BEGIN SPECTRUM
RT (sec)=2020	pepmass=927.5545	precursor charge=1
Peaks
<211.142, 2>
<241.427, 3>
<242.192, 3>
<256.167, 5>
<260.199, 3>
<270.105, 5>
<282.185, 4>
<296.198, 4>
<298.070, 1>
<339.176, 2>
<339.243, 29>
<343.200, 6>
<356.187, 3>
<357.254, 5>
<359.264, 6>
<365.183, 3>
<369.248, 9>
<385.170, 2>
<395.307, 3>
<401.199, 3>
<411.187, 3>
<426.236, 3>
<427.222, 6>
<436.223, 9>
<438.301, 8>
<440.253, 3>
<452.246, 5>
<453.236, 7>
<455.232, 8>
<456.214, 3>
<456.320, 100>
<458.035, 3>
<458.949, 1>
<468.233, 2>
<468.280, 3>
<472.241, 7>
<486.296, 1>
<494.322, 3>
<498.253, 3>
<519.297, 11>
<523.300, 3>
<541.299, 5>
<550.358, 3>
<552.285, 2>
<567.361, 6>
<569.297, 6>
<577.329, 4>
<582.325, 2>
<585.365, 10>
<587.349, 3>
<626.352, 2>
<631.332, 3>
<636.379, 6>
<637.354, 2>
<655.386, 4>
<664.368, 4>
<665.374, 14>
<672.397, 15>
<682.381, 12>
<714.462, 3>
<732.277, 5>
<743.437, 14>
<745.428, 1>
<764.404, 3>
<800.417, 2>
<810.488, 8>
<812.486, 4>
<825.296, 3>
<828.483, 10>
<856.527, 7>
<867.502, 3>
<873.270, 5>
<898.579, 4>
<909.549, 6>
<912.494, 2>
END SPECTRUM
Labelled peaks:
mz,ion
359.264,y3 +LKV
456.320,y4 +P
585.365,y5 +E
672.397,y6 +S
743.437,y7 +A
856.527,y8 +L
256.167,b3 +ALA
343.200,b4 +S
472.241,b5 +E
569.297,b6 +P
682.381,b7 +L
567.361,y5-H2O
664.368,b7-H2O
541.299,a6
909.549,precursor-H2O
211.142,internal PL
242.192,internal LK
339.243,internal PLK
385.170,internal ASEP
401.199,internal LASE
427.222,internal SEPL
468.280,internal EPLK
Best hit: ALASEPLKV (99%)
Elemental formula: C42H74N10O13 | Precursor mass error: +3.8 ppm | From protein: Oxidation resistance protein 1 (OXR1, Q8N573)

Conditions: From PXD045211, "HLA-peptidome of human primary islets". In terms of species, the sample is from Homo sapiens. The sample: material: pancreatic islets; clinical group: non-diabetic donor; treatment: none (untreated); extract: HLA class I-bound peptides (W6/32 immunoprecipitation). No protease was added before measurement. The instrument used was timsTOF SCP.